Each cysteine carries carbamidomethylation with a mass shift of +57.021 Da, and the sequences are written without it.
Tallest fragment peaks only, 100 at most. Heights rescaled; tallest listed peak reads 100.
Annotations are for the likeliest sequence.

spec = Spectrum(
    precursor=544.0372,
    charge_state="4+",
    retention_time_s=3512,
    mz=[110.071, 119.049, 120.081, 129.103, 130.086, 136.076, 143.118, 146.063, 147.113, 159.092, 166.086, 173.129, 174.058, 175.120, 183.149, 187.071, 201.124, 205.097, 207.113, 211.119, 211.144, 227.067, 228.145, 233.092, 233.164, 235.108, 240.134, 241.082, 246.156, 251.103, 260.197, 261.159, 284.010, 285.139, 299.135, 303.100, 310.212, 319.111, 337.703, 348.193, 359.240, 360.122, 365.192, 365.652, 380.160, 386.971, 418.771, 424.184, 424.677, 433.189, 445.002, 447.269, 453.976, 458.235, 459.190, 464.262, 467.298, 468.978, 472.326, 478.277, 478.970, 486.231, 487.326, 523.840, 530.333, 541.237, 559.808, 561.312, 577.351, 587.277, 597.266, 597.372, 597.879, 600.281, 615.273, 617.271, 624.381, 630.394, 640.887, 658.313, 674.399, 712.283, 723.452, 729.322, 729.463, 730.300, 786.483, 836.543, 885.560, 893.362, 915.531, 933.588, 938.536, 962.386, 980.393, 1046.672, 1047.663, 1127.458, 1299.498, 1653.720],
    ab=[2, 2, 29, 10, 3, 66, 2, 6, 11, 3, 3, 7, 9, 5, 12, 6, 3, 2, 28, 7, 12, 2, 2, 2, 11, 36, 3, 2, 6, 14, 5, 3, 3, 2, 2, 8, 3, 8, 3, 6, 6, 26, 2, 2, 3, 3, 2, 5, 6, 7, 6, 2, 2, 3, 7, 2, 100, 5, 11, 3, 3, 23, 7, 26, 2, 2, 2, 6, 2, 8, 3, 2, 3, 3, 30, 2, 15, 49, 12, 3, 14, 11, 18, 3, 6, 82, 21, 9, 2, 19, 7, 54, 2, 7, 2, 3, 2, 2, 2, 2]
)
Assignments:
147.113  y1
260.197  y2
487.326  y4
624.381  y5
723.452  y6
836.543  y7
418.771  y7++
933.588  y8
467.298  y8++
1046.672  y9
523.840  y9++
597.372  y10++
640.887  y11++
228.145  b2
486.231  b4
615.273  b5
730.300  b6
365.652  b6++
893.362  b7
980.393  b8
1127.458  b9
129.103  y1-H2O
130.086  y1-NH3
211.119  b2-NH3
235.108  b4-NH3++
597.266  b5-H2O
299.135  b5-H2O++
712.283  b6-H2O
962.386  b8-H2O
458.235  a4
587.277  a5
183.149  LP-CO internal
211.144  LP internal
233.092  YS-H2O internal
233.164  FL-CO internal
251.103  YS internal
261.159  FL internal
310.212  PLV internal
348.193  SFL internal
365.192  HNI internal
447.269  PLVH internal
464.262  LVHN internal
478.277  HNII internal
561.312  PLVHN internal
674.399  PLVHNI internal
110.071  Imm-H
120.081  Imm-F
136.076  Imm-Y
597.879  y10++ iso1
Suggested sequence: AREEEN[Deamidated]YSFLPLVHNIIK, probability 0.99
Mods: deamidation on N6 | Formula: C99H153N25O30 | Mass error: -0.8 ppm | Protein's organism: Homo sapiens | Measured neutral mass: 2172.120 Da | Stretches of unproven order: A1-R2, N15-I16

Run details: Sample species: Homo sapiens. Enzymatic digestion was performed using trypsin. MS2 fragmentation method: HCD.